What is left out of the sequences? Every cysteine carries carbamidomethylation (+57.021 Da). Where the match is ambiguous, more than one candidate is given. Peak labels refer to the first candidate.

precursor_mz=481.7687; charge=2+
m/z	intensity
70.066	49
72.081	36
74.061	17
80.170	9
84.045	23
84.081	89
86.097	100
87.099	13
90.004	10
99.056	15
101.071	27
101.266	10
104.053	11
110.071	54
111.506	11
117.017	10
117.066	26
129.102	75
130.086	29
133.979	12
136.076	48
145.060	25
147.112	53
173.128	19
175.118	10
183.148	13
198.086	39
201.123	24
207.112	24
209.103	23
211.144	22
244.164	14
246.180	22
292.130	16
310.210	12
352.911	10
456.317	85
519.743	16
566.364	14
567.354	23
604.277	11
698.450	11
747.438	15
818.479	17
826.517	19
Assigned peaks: 147.112 y1; 246.180 y2; 456.317 y4; 747.438 y6; 818.479 y7; 145.060 b2; 604.277 b6; 129.102 y1-H2O; 130.086 y1-NH3; 567.354 y5-NH3; 198.086 b3-H2O; 117.066 a2; 183.148 internal-PI-CO; 211.144 internal-PI; 292.130 internal-YQ; 310.210 internal-PIV; 70.066 Imm-P; 72.081 Imm-V; 84.045 Imm-Q-NH3; 84.081 Imm-K-NH3; 86.097 Imm-L/I; 101.071 Imm-Q; 136.076 Imm-Y; 87.099 Imm-L/I iso1
Interpretation: GSAYQPIVK
Assignment confidence: 99%
Modified residues: none
Elemental formula: C44H71N11O13
Monoisotopic mass: 961.5233 Da
Bonds covered: 6 of 8
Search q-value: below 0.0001
Protein: serine-type D-Ala-D-Ala carboxypeptidase (BATR1942_20790, A0ABN3ZKG2)
Location: 588-596
Observed mass: 961.523 Da
Residues the ladder does not order: G1-S2, Y4-Q5

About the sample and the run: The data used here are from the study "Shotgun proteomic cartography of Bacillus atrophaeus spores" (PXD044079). Derived from Bacillus atrophaeus ATCC 9372. Conditions of this sample: strain: ATCC 9372; material: spores; extract: SDS-PAGE single band, trypsin digest. The proteins underwent trypsin digestion. The experiment used Q Exactive HF as its mass spectrometer.